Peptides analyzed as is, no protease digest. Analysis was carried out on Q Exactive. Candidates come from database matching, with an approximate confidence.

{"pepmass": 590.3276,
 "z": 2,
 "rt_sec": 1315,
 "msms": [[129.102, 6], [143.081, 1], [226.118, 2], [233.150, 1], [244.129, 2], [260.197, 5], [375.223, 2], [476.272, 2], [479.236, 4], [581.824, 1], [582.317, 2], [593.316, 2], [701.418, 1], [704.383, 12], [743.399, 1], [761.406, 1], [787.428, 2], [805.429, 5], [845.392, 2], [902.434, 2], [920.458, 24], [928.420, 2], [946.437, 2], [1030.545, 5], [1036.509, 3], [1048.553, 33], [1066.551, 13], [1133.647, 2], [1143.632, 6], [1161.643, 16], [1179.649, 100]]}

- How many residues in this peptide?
  10 residues.

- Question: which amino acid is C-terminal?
  That is leucine or isoleucine (L/I).

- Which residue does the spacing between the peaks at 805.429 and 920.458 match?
  Observed difference: 115.029. Matching residue: aspartate (D). Residue mass: 115.027.

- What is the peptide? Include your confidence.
  (pyro)-QPRNPKTDKL
Confidence in the match: 0.99

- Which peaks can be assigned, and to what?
  260.197 [y2]; 375.223 [y3]; 476.272 [y4]; 701.418 [y6]; 479.236 [b4]; 704.383 [b6]; 805.429 [b7]; 920.458 [b8]; 1048.553 [b9]; 787.428 [b7-H2O]; 1030.545 [b9-H2O]; 1179.649 [precursor]

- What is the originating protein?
  Sodium/potassium-transporting ATPase subunit alpha-1 (ATP1A1, P05023), residues 835 to 844.

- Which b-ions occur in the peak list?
  b4, b6, b7, b8 and b9.